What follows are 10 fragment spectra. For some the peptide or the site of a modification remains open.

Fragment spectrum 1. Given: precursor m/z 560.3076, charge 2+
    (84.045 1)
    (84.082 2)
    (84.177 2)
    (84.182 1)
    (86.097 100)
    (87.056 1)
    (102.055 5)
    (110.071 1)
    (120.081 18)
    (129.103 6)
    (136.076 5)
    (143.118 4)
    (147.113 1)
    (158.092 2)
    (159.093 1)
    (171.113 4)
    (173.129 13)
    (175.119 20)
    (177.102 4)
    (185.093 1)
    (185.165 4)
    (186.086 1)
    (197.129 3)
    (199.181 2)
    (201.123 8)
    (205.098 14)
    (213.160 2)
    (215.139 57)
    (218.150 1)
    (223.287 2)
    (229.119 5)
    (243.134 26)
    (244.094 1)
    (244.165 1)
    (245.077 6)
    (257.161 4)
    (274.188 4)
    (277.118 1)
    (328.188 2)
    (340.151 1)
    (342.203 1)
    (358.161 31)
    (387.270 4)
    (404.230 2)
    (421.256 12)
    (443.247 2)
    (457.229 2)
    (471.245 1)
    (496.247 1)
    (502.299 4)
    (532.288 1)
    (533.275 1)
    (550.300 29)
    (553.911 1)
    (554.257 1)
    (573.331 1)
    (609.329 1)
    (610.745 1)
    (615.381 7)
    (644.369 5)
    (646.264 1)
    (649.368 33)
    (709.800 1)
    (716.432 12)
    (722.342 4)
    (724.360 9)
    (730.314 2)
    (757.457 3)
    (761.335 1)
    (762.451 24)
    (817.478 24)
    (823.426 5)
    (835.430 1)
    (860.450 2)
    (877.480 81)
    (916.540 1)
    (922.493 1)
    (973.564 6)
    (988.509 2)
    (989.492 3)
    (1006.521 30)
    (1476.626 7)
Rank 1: IEDLVEFVR - near certain
Intensity explained: 75%; Backbone bonds with an ion: 8 of 8; Protein's organism: Verticillium dahliae
Fragment annotation:
ion	m/z
imm(E-H2O)	84.045
imm(L/I)	86.097
imm(E)	102.055
imm(F)	120.081
y1-NH3	158.092
y1	175.119
internal LV-CO	185.165
internal DL-CO	201.123
internal LV	213.160
a2	215.139
internal DL	229.119
b2	243.134
internal ED	245.077
y2-NH3	257.161
y2	274.188
internal EF	277.118
internal DLV	328.188
b3-H2O	340.151
internal LVE	342.203
b3	358.161
y3-NH3	404.230
y3	421.256
a4	443.247
internal EDLV	457.229
b4	471.245
y4-H2O	532.288
y4-NH3	533.275
y4	550.300
y5	649.368
y6	762.451
y7-NH3	860.450
y7	877.480
y8-H2O	988.509
y8-NH3	989.492
y8	1006.521

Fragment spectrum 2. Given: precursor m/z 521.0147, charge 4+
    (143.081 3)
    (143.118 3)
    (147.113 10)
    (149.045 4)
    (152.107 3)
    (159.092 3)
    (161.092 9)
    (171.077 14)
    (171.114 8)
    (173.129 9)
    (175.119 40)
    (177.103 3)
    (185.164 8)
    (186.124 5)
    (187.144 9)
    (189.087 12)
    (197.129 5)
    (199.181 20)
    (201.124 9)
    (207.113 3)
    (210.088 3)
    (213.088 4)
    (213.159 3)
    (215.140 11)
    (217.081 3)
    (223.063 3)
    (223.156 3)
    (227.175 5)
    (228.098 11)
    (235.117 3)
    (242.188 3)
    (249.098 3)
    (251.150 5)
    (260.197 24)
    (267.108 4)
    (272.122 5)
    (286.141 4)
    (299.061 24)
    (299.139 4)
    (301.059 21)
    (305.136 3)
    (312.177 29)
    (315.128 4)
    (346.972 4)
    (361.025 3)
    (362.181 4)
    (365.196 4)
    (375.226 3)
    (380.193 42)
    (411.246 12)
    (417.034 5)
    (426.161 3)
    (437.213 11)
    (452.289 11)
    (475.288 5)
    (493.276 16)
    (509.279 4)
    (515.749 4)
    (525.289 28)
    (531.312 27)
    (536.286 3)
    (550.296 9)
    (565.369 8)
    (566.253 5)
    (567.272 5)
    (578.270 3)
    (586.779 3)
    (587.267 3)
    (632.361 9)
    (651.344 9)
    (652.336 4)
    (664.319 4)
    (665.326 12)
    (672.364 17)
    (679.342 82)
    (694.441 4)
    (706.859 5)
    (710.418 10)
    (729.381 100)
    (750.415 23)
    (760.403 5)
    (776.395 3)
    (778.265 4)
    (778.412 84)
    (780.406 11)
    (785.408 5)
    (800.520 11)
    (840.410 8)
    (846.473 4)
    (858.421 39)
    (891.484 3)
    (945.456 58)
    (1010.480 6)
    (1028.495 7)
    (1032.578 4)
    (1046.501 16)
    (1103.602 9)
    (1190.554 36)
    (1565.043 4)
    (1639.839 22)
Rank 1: LEHIGEVIGSTSEGFNVHR - near certain
Intensity explained: 65%; Backbone bonds with an ion: 16 of 18
Fragment annotation:
ion	m/z
internal IG-CO	143.118
internal ST-CO	161.092
internal ST-H2O	171.077
internal IG	171.114
y1	175.119
internal VI-CO	185.164
internal ST	189.087
internal VI	213.159
a2	215.140
internal SE	217.081
internal HI-CO	223.156
internal EH-H2O	249.098
internal HI	251.150
internal EH	267.108
internal GEV	286.141
y2	312.177
b3-H2O	362.181
y6²⁺	365.196
b3	380.193
y3	411.246
internal EHIG	437.213
b4	493.276
y4	525.289
b5	550.296
y10²⁺	567.272
y11-H2O²⁺	586.779
y11-NH3²⁺	587.267
a6	651.344
y5	672.364
b6	679.342
y6	729.381
a7	750.415
b7-H2O	760.403
b7	778.412
y7-H2O	840.410
y7	858.421
b8	891.484
y8	945.456
y9-H2O	1028.495
y9	1046.501
y11	1190.554

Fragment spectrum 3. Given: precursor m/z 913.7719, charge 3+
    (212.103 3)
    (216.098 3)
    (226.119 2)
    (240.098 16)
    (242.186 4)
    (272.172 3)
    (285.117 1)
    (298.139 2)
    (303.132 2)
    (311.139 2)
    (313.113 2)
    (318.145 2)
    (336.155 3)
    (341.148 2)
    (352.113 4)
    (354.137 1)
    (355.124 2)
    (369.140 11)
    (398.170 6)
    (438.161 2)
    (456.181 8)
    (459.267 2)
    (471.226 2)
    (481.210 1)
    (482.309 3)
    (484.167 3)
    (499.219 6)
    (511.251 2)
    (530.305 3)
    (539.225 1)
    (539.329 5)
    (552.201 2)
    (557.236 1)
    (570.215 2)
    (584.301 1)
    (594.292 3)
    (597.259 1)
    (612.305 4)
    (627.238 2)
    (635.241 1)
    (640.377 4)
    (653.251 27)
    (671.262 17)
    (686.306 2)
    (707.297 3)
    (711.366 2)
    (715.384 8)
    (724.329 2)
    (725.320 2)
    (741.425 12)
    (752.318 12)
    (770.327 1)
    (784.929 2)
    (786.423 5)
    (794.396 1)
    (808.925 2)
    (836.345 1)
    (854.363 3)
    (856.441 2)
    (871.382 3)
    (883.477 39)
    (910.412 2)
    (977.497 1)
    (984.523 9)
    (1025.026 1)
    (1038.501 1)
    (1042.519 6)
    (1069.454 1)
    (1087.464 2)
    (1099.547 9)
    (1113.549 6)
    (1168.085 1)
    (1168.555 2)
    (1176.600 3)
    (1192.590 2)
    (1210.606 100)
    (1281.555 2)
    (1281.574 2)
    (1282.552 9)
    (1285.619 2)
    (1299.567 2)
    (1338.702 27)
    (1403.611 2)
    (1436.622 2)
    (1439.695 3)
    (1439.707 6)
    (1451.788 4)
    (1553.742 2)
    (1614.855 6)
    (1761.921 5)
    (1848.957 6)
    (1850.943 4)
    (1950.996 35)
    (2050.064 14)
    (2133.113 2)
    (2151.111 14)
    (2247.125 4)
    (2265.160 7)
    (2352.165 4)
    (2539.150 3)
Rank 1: QAGDEIWTHFNPGWDTPAGQAAAAAR isolated at M+1 - very likely
Intensity explained: 22%; Backbone bonds with an ion: 11 of 25; Protein's organism: Verticillium dahliae
Fragment annotation:
ion	m/z
internal PAG	226.119
b3-NH3	240.098
b4-H2O	354.137
b4-NH3	355.124
y5	459.267
b5-NH3	484.167
y6	530.305
internal PGWDT	557.236
b6-NH3	597.259
y8	715.384
y9	786.423
y10	883.477
y11	984.523
y12	1099.547
b11-H2O	1281.574
b11-NH3	1282.552
y13	1285.619
b11	1299.567
b13-NH3	1436.622
y15	1439.707
y16	1553.742
y24	2539.150

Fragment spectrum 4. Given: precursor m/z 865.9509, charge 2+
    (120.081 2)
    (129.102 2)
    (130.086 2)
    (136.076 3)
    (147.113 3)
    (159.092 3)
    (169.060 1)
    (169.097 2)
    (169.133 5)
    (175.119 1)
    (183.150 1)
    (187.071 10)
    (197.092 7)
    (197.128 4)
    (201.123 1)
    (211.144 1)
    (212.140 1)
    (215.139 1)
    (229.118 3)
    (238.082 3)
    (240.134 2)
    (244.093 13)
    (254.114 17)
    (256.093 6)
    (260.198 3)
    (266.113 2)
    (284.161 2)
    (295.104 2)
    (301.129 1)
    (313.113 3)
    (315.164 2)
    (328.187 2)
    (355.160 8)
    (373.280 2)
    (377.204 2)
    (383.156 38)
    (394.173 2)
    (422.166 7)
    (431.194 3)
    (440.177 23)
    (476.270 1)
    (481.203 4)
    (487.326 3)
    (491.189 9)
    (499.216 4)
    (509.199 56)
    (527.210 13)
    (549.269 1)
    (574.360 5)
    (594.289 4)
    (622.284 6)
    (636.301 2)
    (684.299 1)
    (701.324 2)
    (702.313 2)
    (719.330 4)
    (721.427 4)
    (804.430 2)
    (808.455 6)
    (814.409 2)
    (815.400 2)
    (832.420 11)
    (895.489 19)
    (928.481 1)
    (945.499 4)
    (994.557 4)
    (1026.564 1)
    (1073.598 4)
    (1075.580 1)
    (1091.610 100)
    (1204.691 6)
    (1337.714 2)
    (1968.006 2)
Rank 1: VN(-nh3)GEGSLPVSSFSNILK - likely
Fragment annotation:
ion	m/z
imm(F)	120.081
y1-H2O	129.102
y1-NH3	130.086
y1	147.113
internal GE-H2O	169.060
a2	169.097
internal PV-CO	169.133
internal LP-CO	183.150
internal GE	187.071
b2	197.092
internal PV	197.128
internal SL	201.123
internal LP	211.144
internal GEG	244.093
b3	254.114
y2	260.198
internal PVS	284.161
internal SNI	315.164
a4	355.160
y3	373.280
b4	383.156
b5-H2O	422.166
b5	440.177
y4	487.326
a6	499.216
b6-H2O	509.199
b6	527.210
y5	574.360
b7-H2O	622.284
b8-H2O	719.330
y6	721.427
y7	808.455
y8	895.489
y9	994.557
y10-H2O	1073.598
y10	1091.610
y11	1204.691

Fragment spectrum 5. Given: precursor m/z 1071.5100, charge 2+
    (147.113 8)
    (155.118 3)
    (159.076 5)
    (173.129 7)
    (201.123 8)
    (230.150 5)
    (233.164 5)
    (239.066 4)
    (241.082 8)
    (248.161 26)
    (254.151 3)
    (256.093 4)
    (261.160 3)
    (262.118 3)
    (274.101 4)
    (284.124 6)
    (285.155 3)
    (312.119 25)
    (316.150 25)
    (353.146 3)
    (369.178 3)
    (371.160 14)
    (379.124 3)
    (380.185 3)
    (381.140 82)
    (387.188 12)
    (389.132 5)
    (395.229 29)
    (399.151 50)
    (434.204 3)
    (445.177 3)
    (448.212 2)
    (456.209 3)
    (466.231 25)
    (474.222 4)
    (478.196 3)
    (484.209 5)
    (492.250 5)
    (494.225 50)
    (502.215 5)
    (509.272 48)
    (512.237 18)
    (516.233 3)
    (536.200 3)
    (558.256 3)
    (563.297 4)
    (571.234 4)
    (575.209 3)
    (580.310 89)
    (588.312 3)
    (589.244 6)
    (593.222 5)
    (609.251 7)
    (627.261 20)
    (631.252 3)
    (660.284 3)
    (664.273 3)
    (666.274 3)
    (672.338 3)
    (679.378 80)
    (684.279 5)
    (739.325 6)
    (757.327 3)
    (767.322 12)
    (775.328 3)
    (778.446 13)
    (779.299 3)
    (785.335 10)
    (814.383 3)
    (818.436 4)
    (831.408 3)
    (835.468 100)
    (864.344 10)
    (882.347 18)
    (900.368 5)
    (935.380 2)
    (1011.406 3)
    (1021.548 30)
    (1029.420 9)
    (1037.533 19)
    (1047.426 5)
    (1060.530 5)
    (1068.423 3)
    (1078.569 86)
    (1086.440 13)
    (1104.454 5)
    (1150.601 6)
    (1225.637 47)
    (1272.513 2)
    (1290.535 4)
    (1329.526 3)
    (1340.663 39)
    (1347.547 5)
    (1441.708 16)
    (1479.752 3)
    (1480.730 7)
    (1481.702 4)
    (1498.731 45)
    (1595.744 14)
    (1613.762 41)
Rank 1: QEASLDGTDFGWGVVANFTK - near certain
Intensity explained: 70%; Backbone bonds with an ion: 15 of 19
Fragment annotation:
ion	m/z
y1	147.113
internal AS	159.076
internal SL-CO	173.129
internal SL	201.123
y2-H2O	230.150
b2-NH3	241.082
y2	248.161
internal DGT-H2O	256.093
internal NF	262.118
internal DGT	274.101
internal VAN	285.155
b3-NH3	312.119
internal SLD	316.150
internal ASLD	387.188
internal DGTD	389.132
y3	395.229
b4-NH3	399.151
internal ANFT	434.204
y4-NH3	492.250
y4	509.272
b5-NH3	512.237
y5	580.310
b6-NH3	627.261
y6	679.378
b7-NH3	684.279
y7	778.446
b8-NH3	785.335
y8-NH3	818.436
y8	835.468
y9	1021.548
b10-NH3	1047.426
y10	1078.569
b11-NH3	1104.454
y11	1225.637
b12-NH3	1290.535
y12	1340.663
b13-NH3	1347.547
y13	1441.708
y14-H2O	1480.730
y14-NH3	1481.702
y14	1498.731
y15-H2O	1595.744
y15	1613.762

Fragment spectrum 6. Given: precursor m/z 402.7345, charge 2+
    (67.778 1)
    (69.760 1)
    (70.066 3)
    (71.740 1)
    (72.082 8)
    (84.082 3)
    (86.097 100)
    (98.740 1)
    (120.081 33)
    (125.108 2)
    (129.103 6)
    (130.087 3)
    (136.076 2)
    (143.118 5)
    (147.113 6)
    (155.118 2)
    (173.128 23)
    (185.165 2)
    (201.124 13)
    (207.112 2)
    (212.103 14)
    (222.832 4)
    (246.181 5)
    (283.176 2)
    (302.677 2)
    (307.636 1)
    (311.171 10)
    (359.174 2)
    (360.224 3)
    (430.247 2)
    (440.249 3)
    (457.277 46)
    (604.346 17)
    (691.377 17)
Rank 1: LSFPNVK - near certain
Intensity explained: 91%; Backbone bonds with an ion: 6 of 6; Protein's organism: Verticillium dahliae
Fragment annotation:
ion	m/z
imm(P)	70.066
imm(V)	72.082
imm(K-NH3)	84.082
imm(L/I)	86.097
imm(F)	120.081
y1-H2O	129.103
y1-NH3	130.087
y1	147.113
a2	173.128
b2	201.124
internal PN	212.103
y2	246.181
y5²⁺	302.677
internal PNV	311.171
internal FPN	359.174
y3	360.224
y4-NH3	440.249
y4	457.277
y5	604.346
y6	691.377

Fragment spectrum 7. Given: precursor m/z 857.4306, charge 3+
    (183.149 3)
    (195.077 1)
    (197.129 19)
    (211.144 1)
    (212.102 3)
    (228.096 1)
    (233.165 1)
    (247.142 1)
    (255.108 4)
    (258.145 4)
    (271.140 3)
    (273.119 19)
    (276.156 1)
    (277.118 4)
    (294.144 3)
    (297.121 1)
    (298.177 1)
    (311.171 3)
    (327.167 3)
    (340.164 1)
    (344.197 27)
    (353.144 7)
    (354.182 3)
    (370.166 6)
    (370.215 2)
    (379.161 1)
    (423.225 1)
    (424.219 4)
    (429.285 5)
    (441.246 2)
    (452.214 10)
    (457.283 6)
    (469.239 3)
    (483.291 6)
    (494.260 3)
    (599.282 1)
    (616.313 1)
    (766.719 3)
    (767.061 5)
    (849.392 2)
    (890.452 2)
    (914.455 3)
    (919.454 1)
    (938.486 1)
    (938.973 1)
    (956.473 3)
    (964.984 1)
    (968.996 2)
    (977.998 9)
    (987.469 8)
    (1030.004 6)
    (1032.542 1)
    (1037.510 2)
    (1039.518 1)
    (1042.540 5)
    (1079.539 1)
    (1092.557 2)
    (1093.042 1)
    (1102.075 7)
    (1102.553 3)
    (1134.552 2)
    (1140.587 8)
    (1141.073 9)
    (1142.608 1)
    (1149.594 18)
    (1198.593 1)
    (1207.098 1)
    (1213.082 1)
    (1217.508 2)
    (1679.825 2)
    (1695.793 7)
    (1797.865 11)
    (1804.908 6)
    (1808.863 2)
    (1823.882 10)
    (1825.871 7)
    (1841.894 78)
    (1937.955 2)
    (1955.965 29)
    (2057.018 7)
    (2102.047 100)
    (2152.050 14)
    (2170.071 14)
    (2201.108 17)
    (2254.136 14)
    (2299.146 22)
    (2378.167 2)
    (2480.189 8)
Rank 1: TGNPVFLPISTLLGSIGNQEAFEK with a calcium ion in place of two protons (+37.947 Da); the site is not settled - toss-up
Fragment annotation:
ion	m/z
internal LP-CO	183.149
internal PV	197.129
internal LP	211.144
internal NP	212.102
internal VF	247.142
b3-H2O	255.108
y2-H2O	258.145
b3	273.119
y2	276.156
internal FE	277.118
internal PIS	298.177
internal NPV	311.171
internal PVF	344.197
b4-NH3	353.144
b4	370.166
y3	423.225
a5	441.246
b5-NH3	452.214
internal PVFL	457.283
b5	469.239
y4	494.260
b6-NH3	599.282
b6	616.313
y18-H2O²⁺	968.996
y18²⁺	977.998
y19-H2O²⁺	1042.540
y20-NH3²⁺	1092.557
y21-H2O²⁺	1140.587
y21-NH3²⁺	1141.073
y21²⁺	1149.594
y11	1217.508
y17-H2O	1823.882
y17	1841.894
y18-NH3	1937.955
y19	2102.047
y20	2201.108

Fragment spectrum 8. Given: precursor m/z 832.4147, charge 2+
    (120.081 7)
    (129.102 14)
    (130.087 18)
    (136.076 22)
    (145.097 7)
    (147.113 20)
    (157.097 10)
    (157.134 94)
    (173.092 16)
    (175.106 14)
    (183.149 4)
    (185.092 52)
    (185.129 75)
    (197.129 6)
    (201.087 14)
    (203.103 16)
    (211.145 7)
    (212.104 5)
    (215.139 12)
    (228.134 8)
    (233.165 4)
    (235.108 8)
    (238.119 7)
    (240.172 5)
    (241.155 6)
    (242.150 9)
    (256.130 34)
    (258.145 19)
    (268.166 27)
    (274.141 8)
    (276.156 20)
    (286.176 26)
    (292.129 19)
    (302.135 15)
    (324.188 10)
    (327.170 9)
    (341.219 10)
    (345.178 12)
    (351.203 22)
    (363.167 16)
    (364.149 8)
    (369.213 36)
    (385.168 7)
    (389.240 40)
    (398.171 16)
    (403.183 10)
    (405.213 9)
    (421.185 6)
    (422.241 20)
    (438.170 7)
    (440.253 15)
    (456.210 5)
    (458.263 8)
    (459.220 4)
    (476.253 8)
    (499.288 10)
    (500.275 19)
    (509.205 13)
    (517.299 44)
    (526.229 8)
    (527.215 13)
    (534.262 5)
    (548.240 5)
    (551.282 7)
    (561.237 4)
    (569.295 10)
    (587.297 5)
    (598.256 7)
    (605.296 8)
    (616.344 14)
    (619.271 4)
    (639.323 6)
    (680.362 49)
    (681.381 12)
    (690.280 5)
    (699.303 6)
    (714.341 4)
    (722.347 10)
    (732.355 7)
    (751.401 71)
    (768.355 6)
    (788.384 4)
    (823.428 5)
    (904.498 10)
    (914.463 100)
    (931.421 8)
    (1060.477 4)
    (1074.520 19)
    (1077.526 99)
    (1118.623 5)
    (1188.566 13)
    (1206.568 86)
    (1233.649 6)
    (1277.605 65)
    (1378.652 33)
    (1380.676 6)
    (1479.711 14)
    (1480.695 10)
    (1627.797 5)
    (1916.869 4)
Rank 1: ALTTAEYYAYQLEK - near certain
Intensity explained: 79%; Backbone bonds with an ion: 12 of 13; Protein's organism: Verticillium dahliae
Fragment annotation:
ion	m/z
y1-H2O	129.102
y1-NH3	130.087
imm(Y)	136.076
internal TA-CO	145.097
y1	147.113
a2	157.134
internal TA	173.092
internal TT-CO	175.106
internal TT-H2O	185.092
b2	185.129
internal LT-H2O	197.129
internal AE	201.087
internal TT	203.103
internal LT	215.139
internal YA	235.108
internal QL	242.150
internal TTA-H2O	256.130
y2-H2O	258.145
b3-H2O	268.166
internal TTA	274.141
y2	276.156
b3	286.176
internal YQ	292.129
internal TAE	302.135
internal AYQ	363.167
internal AEY	364.149
b4-H2O	369.213
y3	389.240
internal YYA	398.171
internal TTAE	403.183
internal YQL	405.213
b5-H2O	440.253
b5	458.263
internal AYQL	476.253
y4-H2O	499.288
y4-NH3	500.275
y4	517.299
internal YAYQ	526.229
internal AEYY	527.215
internal YYAY	561.237
b6-H2O	569.295
y5	680.362
b7-H2O	732.355
y6	751.401
y13-NH3²⁺	788.384
y7	914.463
y8	1077.526
y9-H2O	1188.566
y9	1206.568
y10	1277.605
y11	1378.652
y12	1479.711

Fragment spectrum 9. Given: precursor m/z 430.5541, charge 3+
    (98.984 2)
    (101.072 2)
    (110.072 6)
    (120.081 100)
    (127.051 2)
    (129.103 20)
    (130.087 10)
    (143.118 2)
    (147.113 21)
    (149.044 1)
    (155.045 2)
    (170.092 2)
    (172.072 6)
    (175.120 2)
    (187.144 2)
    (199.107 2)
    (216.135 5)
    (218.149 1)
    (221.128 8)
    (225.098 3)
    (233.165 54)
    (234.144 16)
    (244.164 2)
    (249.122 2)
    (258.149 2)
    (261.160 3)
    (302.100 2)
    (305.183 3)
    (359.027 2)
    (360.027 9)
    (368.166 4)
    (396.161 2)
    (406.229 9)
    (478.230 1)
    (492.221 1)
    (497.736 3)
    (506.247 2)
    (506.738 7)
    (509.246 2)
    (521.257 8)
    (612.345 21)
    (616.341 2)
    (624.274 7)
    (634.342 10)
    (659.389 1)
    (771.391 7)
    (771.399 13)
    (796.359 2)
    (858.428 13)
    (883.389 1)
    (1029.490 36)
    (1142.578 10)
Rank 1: FIGNSHLDTASK - near certain
Intensity explained: 78%; Backbone bonds with an ion: 10 of 11; Protein's organism: Verticillium dahliae
Fragment annotation:
ion	m/z
imm(H)	110.072
imm(F)	120.081
y1-H2O	129.103
y1-NH3	130.087
y1	147.113
internal GN	172.072
y2-H2O	216.135
internal SH	225.098
a2	233.165
y2	234.144
b2	261.160
y3	305.183
internal GNSH	396.161
y4	406.229
y9-NH3²⁺	478.230
y10-H2O²⁺	506.247
y10-NH3²⁺	506.738
y5	521.257
y6	634.342
y7	771.399
y8	858.428
y10	1029.490
y11	1142.578

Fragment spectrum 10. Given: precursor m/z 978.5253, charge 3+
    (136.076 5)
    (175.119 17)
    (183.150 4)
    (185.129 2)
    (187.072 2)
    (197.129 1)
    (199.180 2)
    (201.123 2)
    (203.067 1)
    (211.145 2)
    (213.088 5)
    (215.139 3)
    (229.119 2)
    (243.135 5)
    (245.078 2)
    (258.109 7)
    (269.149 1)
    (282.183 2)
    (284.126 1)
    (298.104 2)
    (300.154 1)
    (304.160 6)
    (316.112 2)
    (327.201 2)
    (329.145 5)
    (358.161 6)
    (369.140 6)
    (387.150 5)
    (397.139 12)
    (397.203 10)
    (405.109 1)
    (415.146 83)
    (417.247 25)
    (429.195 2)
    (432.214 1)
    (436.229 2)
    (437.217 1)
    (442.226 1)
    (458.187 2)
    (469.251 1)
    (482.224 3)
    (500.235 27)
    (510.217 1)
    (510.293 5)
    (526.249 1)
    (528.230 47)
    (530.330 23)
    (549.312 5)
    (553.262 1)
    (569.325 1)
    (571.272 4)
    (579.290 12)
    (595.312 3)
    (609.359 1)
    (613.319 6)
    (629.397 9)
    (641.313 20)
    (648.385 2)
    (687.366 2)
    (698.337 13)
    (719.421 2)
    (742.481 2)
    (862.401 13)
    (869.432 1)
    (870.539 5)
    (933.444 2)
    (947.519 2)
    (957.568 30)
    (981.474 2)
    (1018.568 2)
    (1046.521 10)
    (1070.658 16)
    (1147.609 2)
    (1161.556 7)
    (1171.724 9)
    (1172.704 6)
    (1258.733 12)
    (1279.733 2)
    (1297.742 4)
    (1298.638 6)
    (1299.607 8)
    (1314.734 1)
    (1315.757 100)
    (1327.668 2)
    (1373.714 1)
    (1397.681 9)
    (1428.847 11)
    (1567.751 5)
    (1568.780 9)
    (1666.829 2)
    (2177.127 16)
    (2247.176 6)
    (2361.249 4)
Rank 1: LEDAAALAPLADLVGLVHDLAPADFAADR isolated at M+3 - very likely
Intensity explained: 18%; Backbone bonds with an ion: 14 of 28; Protein's organism: Verticillium dahliae
Fragment annotation:
ion	m/z
y1	175.119
a2	215.139
b2	243.135
b3	358.161
b4	429.195
y4	432.214
b5-H2O	482.224
b5	500.235
b6-H2O	553.262
b6	571.272
y5	579.290
y8	862.401
y9	933.444
b10-H2O	947.519
b11-H2O	1018.568
y10	1046.521
y11	1161.556
y13	1397.681
y22	2247.176

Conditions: Sample organism: Verticillium dahliae JR2. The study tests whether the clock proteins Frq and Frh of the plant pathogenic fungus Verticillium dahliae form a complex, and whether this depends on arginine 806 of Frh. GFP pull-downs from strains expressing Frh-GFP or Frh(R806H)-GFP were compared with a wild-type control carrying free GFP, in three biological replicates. For digestion, trypsin was used. Measured on Q Exactive HF. The peak lists were processed by MaxQuant, which moves fragments of known charge to their 1+ m/z.